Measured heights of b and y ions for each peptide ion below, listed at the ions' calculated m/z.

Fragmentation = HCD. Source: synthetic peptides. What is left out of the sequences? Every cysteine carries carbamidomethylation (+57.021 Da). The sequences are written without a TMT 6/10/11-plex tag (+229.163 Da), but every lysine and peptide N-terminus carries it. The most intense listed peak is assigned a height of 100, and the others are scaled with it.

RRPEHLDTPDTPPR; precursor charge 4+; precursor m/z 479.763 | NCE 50
175.119	100	y1
185.116	4	y3^2
193.639	2	b1^2
256.827	3	b4^3
271.690	4	b2^2
272.172	53	y2
302.514	4	b5^3
320.216	4	b3^2
369.224	58	y3
378.551	6	b7^3
384.738	52	b4^2
386.271	9	b1
453.267	29	b5^2
470.272	58	y4
509.809	10	b6^2
542.372	4	b2
567.323	24	b7^2
585.299	15	y5
682.352	4	y6
768.468	8	b4
871.463	3	b13^2

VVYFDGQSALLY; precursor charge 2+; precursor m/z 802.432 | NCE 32
182.081	9	y1
295.165	22	y2
329.239	9	b1
428.307	28	b2
591.370	74	b3
738.439	72	b4
853.466	100	b5
910.487	48	b6
1038.546	35	b7
1125.578	30	b8
1196.615	76	b9
1309.699	39	b10

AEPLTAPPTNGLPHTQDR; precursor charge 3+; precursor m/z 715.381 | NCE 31
175.119	5	y1
301.207	1	b1
377.186	14	y6^2
430.250	11	b2
519.252	5	y4
527.303	2	b3
569.784	1	y10^2
618.310	6	y11^2
640.387	10	b4
656.311	4	y5
666.836	100	y12^2
702.355	4	y13^2
741.434	24	b5
753.364	41	y6
812.472	65	b6
866.448	2	y7
923.469	7	y8
985.513	2	b17^2
1037.512	6	y9
1138.560	6	y10
1235.613	23	y11
1278.689	2	b11
1332.666	10	y12
1391.773	4	b12

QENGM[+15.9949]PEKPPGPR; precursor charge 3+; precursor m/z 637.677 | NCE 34
358.229	25	b1
440.782	75	y6^2
487.271	25	b2
523.299	100	y5
553.830	75	y8^2
658.336	50	b4
694.866	50	b8^2

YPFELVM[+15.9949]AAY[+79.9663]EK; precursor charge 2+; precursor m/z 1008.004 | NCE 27
376.276	36	y1
393.234	100	b1
490.286	5	b2
505.318	9	y2
637.355	6	b3
748.348	18	y3
766.397	16	b4
811.891	24	y11^2
819.385	9	y4
879.481	13	b5
890.422	14	y5
978.550	21	b6
1037.458	11	y6
1125.585	6	b7
1136.526	6	y7
1249.610	7	y8
1267.659	5	b9
1622.774	25	y11

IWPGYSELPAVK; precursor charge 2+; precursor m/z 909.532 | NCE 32
343.254	100	b1
376.276	53	y1
475.344	14	y2
529.334	94	b2
546.381	3	y3
626.386	2	b3
643.434	90	y4
645.369	6	y10^2
683.408	6	b4
738.408	18	y11^2
756.518	16	y5
846.471	8	b5
885.561	6	y6
933.503	3	b6
972.593	12	y7
1062.546	14	b7
1135.656	4	y8
1175.630	18	b8
1192.677	7	y9
1289.730	53	y10
1343.720	4	b10
1442.788	5	b11
1475.810	15	y11

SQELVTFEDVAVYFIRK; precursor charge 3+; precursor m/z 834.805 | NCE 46
317.202	31	b1
376.276	49	y1
445.261	28	b2
478.300	3	y5^2
532.377	4	y2
574.303	100	b3
612.887	5	y8^2
645.461	4	y3
670.400	2	y9^2
687.387	63	b4
786.456	40	b5
792.529	3	y4
887.504	16	b6
955.593	10	y5
1034.572	4	b7
1054.661	5	y6
1125.698	9	y7
1224.767	9	y8
1278.641	13	b9
1339.794	5	y9
1468.836	3	y10

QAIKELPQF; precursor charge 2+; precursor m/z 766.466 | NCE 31
294.145	3	y2
358.229	10	b1
391.198	37	y3
429.266	8	b2
450.308	5	b4^2
504.282	5	y4
514.829	45	b5^2
542.350	8	b3
571.371	100	b6^2
619.897	12	b7^2
683.927	55	b8^2
899.608	5	b4
990.582	10	y6
1028.651	30	b5
1103.666	6	y7
1141.734	57	b6
1174.703	12	y8

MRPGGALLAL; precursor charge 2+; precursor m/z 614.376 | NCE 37
132.102	8	y1
203.139	12	y2
316.223	1	y3
361.211	1	b1
364.707	1	b5^2
400.226	8	b6^2
456.768	29	b7^2
513.310	44	b8^2
517.312	2	b2
548.829	23	b9^2
614.365	100	b3
728.407	1	b5
799.445	3	b6
912.529	10	b7
1025.613	4	b8
1096.650	1	b9

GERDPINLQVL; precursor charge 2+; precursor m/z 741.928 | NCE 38
132.102	5	y1
231.170	6	y2
287.192	1	b1
392.711	2	b5^2
416.234	3	b2
449.253	5	b6^2
506.275	56	b7^2
562.817	31	b8^2
572.335	4	b3
626.846	100	b9^2
676.380	12	b10^2
687.362	18	b4
796.493	1	y7
897.499	2	b6
1011.542	13	b7
1124.626	8	b8
1252.685	6	b9